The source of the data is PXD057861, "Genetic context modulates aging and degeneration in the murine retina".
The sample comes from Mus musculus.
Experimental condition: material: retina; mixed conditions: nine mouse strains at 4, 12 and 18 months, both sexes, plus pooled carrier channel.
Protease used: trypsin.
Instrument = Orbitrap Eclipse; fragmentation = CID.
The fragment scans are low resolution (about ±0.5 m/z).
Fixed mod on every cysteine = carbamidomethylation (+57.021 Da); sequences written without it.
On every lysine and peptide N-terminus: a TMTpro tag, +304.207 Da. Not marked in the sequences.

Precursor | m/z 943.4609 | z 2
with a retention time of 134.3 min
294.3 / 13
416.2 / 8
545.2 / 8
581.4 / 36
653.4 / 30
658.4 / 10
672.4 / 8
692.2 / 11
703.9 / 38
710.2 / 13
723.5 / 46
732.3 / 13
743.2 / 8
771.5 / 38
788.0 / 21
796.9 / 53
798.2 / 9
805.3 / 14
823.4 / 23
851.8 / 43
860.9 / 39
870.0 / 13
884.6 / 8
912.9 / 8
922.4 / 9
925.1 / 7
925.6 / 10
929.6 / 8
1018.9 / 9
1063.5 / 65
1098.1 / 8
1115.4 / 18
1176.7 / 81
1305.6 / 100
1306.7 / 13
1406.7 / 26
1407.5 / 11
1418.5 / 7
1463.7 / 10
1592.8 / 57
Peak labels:
| m/z | ion |
|---|---|
| 1305.6 | b8 |
| 1176.7 | b7 |
| 1063.5 | b6 |
| 1592.8 | b11 |
| 771.5 | b4 |
| 581.4 | y5 |
| 1406.7 | b9 |
| 823.4 | y7 |
| 1115.4 | y9 |
| 805.3 | y7-H2O |
| 710.2 | y6 |
| 1306.7 | b8 isotope |
| 294.3 | y2 |
| 1407.5 | b9 isotope |
| 692.2 | y6-H2O |
| 1463.7 | b10 |
| 672.4 | b3 |
| 743.2 | a4 |
| 1418.5 | y12 |
Ranked matches:
1. YGFVYELETGEQF	secure
Calculated mass: 1884.9106 Da
Error: -1.8 ppm
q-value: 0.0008
Source protein: Phosducin (Pdc, Q9QW08)